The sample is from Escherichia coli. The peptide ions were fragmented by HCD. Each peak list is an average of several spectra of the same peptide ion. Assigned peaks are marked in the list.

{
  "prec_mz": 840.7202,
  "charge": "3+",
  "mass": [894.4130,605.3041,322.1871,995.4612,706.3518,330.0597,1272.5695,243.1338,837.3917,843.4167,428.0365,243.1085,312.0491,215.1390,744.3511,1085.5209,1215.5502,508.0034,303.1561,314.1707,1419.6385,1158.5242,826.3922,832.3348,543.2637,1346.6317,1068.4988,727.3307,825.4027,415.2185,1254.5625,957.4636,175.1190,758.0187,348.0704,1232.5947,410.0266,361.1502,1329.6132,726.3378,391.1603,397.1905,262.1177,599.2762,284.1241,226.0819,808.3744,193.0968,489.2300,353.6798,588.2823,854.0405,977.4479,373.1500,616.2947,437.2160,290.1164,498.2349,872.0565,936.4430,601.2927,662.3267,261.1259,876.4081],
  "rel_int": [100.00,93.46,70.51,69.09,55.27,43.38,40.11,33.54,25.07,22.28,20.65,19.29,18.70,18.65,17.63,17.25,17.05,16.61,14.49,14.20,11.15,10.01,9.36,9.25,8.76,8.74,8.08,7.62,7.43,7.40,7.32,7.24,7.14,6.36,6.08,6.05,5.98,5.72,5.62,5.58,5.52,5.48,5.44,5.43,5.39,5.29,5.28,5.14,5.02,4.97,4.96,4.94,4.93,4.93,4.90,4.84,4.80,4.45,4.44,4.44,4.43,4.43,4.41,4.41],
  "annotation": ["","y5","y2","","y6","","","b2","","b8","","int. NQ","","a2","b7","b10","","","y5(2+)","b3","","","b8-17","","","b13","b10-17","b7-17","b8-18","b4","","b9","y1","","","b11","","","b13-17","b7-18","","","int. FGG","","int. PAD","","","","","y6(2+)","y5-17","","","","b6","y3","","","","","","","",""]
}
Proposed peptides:
1) IEATSNQVNQFGGYTGM[Oxidation]TPADFR - 99%
Calculated monoisotopic mass: 2519.1387 Da | Intensity explained: 49% | From protein: D-tagatose-1,6-bisphosphate aldolase subunit GatZ (gatZ, P0C8J8) | Position in protein: 43-65 | Species: Escherichia coli